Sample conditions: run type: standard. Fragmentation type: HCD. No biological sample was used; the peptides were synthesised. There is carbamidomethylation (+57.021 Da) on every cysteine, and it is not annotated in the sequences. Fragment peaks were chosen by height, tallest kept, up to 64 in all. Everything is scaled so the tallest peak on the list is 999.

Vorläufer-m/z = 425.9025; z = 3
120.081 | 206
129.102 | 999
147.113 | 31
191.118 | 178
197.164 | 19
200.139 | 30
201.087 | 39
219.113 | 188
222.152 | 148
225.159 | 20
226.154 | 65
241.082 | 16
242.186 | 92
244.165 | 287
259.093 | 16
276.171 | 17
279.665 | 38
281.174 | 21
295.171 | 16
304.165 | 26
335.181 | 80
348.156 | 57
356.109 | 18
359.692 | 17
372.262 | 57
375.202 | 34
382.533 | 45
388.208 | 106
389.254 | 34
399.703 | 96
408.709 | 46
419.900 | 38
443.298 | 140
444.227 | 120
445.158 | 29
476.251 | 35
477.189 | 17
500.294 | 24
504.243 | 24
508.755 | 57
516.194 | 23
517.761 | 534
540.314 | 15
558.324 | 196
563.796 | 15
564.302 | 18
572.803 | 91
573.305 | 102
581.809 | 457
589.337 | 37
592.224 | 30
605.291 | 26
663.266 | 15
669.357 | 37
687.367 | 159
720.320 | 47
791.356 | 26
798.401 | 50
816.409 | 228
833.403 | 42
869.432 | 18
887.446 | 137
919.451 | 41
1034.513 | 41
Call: IKFAEEDAKPK (99%)
Modifications: none
Mass error: -1.1 ppm
Matched intensity: 92%
Bonds covered: 10 of 10
Observed mass: 1274.686 Da
Marked peaks: 120.081 (imm F), 129.102 (y1-H2O), 147.113 (y1), 191.118 (int. FA-CO), 200.139 (int. AK), 201.087 (int. AE), 219.113 (int. FA), 222.152 (y4^2), 225.159 (b2-NH3), 226.154 (y2-H2O), 241.082 (int. EE-H2O), 242.186 (b2), 244.165 (y2), 259.093 (int. EE), 276.171 (int. KF), 279.665 (y5^2), 295.171 (b5^2), 335.181 (y6-H2O^2), 348.156 (int. FAE), 359.692 (b6^2), 372.262 (y3), 388.208 (y10^3), 389.254 (b3), 399.703 (y7-H2O^2), 408.709 (y7^2), 419.900 (precursor-H2O^3), 443.298 (y4), 444.227 (y8^2), 445.158 (int. AEED), 476.251 (int. KFAE), 508.755 (y9-H2O^2), 517.761 (y9^2), 540.314 (y5-H2O), 558.324 (y5), 572.803 (y10-H2O^2), 573.305 (y10-H2O^2 isotope), 581.809 (y10^2), 589.337 (b5), 669.357 (y6-H2O), 687.367 (y6), 798.401 (y7-H2O), 816.409 (y7), 833.403 (b7), 869.432 (y8-H2O), 887.446 (y8), 1034.513 (y9)